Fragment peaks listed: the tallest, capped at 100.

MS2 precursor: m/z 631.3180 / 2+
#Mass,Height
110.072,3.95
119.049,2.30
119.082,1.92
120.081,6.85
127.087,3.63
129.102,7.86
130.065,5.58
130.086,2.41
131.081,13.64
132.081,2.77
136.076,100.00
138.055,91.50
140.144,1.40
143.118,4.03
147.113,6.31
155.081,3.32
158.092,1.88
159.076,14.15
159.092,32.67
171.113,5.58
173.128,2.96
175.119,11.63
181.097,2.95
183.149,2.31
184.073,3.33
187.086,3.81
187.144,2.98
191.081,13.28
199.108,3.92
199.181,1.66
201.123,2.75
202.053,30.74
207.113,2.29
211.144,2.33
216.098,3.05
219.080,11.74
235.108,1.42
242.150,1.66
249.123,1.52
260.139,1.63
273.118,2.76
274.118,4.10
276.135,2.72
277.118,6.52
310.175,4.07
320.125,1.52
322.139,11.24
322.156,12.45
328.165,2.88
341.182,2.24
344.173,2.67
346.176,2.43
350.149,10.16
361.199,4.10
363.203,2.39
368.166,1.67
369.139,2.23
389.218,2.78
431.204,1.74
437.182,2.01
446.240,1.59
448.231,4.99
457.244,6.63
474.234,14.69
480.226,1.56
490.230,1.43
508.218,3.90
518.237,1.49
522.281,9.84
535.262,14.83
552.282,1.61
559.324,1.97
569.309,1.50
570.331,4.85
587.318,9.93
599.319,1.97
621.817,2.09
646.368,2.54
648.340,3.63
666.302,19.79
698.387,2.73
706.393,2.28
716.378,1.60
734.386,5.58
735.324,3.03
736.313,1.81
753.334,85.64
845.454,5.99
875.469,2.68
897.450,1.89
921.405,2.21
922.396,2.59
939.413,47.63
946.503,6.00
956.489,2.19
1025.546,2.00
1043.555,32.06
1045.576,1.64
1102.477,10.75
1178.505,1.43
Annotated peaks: 147.113 is y1 +K, 310.175 is y2 +Y, 457.244 is y3 +F, 570.331 is y4 +I, 698.387 is y5 +Q, 845.454 is y6 +F, 946.503 is y7 +T, 1043.555 is y8 +P, 522.281 is y8²⁺, 219.080 is b2 +AM[+15.9949], 129.102 is y1-H2O, 130.086 is y1-NH3, 341.182 is y5-NH3²⁺, 1025.546 is y8-H2O, 155.081 is b2-CH4SO, 599.319 is parent-CH4SO²⁺, 328.165 is int(PTF-H2O), 346.176 is int(PTF), 389.218 is int(FQI), 474.234 is int(PTFQ), 552.282 is int(QIFY), 587.318 is int(PTFQI), 734.386 is int(PTFQIF), 120.081 is immonium F, 136.076 is immonium Y
Proposed peptide: AM[+15.9949]PTFQIFYK
Probability: 99%
Molecular formula: C61H88N12O15S
Theoretical neutral mass: 1260.6213 Da
Explained intensity: 31%
Bonds covered: 8 of 9
Species: Phaffia rhodozyma
Neutral mass: 1260.621 Da
Stretches of unproven order: A1-M2

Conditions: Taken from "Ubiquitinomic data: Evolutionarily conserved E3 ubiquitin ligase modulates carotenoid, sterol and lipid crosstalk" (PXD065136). Derived from Phaffia rhodozyma. The sample: strain: CBS 6938; material: cells; time: 12 h culture; extract: K-ε-GG ubiquitin remnant peptide enrichment. The digestion used trypsin. Instrument used: Q Exactive HF-X. Fragmentation used: HCD.